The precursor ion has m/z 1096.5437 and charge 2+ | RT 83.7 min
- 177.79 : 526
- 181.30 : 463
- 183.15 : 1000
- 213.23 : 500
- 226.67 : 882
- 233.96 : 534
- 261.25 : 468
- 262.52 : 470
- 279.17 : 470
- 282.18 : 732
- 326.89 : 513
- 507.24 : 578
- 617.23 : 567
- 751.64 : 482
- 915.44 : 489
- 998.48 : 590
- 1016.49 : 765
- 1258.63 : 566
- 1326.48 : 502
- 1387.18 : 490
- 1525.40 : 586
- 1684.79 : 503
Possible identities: {"(+304.21)-SSSFSDTLEESSPIAAIF": 0.60}
Marked peaks: y2+ 279.17, b6+ 915.44, b7+ 1016.49, b9+ 1258.63, b7-H2O+ 998.48, internal-PIA 282.18

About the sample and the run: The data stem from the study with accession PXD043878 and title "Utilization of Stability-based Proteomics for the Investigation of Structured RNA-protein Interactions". The sample comes from Homo sapiens. Sample conditions: strain: LNCaP; material: nuclear lysate. Digestion was done with trypsin. Setup: Orbitrap Exploris 480, HCD.